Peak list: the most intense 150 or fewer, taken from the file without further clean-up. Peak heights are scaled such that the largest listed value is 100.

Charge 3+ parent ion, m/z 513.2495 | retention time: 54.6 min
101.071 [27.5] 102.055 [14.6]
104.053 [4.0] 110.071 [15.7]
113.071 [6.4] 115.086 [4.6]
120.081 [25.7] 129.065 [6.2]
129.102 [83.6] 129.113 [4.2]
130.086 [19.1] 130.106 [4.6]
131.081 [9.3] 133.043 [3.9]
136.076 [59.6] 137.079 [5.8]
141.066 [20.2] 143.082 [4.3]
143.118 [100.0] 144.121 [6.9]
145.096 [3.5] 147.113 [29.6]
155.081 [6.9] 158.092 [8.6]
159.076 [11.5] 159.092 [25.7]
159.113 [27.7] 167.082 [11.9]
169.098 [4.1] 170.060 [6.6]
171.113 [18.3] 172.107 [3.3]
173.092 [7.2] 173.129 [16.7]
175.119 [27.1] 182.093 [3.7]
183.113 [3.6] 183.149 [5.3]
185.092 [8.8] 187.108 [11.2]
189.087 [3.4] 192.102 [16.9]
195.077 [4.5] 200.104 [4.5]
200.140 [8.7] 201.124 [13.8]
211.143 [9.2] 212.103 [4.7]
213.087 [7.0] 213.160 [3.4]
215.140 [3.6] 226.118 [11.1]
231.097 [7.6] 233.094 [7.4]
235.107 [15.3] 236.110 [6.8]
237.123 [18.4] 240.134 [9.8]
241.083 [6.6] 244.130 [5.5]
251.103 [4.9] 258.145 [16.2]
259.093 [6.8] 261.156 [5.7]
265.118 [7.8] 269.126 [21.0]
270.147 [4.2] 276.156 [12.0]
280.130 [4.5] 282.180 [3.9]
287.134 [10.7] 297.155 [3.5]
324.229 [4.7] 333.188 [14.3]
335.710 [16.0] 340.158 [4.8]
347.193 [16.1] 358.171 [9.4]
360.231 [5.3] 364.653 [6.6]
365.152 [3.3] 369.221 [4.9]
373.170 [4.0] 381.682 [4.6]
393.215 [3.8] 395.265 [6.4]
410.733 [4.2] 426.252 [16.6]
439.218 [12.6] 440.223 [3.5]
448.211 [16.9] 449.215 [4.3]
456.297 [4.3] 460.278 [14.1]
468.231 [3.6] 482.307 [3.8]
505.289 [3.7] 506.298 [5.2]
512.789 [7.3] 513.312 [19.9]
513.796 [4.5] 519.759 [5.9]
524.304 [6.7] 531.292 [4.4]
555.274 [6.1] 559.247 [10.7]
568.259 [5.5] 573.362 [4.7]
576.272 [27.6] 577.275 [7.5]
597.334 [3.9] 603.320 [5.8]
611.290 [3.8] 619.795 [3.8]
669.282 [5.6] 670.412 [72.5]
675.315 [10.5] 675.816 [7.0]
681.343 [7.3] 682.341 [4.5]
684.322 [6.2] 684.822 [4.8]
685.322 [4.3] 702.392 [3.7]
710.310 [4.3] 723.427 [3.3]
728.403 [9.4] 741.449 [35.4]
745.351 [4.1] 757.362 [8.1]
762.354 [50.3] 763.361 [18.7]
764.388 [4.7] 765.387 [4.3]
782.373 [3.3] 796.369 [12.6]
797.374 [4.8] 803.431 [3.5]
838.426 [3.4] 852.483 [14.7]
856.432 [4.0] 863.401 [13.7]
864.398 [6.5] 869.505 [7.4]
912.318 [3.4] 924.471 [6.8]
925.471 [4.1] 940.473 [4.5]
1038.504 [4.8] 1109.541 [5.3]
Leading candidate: GIEEANKDLEYEK [confident, 99%]
Elemental formula: C66H104N16O26; Monoisotopic mass: 1536.7308 Da; Mass error: -2.7 ppm; Source protein: PDXDC1-like third domain-containing protein (DPMN_026824, A0A9D4LU50); Observed mass: 1536.727 Da; Stretches of unproven order: G1-I2
Peak labels: 147.113 y1; 276.156 y2; 439.218 y3; 568.259 y4; 681.343 y5; 796.369 y6; 924.471 y7; 1038.504 y8; 519.759 y8^2+; 1109.541 y9; 555.274 y9^2+; 619.795 y10^2+; 684.322 y11^2+; 171.113 b2; 129.102 y1-H2O; 130.086 y1-NH3; 258.145 y2-H2O; 611.290 y10-NH3^2+; 675.315 y11-H2O^2+; 143.118 a2; 358.171 NKD internal; 102.055 immonium E; 136.076 immonium Y; 130.106 y1-H2O isotope; 137.079 immonium Y isotope; 144.121 a2 isotope; 440.223 y3 isotope; 675.816 y11-H2O^2+ isotope; 682.341 y5 isotope; 684.822 y11^2+ isotope; 685.322 y11^2+ 2nd isotope; 797.374 y6 isotope; 925.471 y7 isotope

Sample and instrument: Organism of origin: Dreissena rostriformis bugensis. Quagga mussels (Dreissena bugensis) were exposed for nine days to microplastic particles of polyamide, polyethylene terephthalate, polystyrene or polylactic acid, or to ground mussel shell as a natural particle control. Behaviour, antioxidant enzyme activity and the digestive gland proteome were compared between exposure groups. The sample: material: digestive gland. The enzyme used for digestion was trypsin. The experiment used Q Exactive HF-X as its mass spectrometer.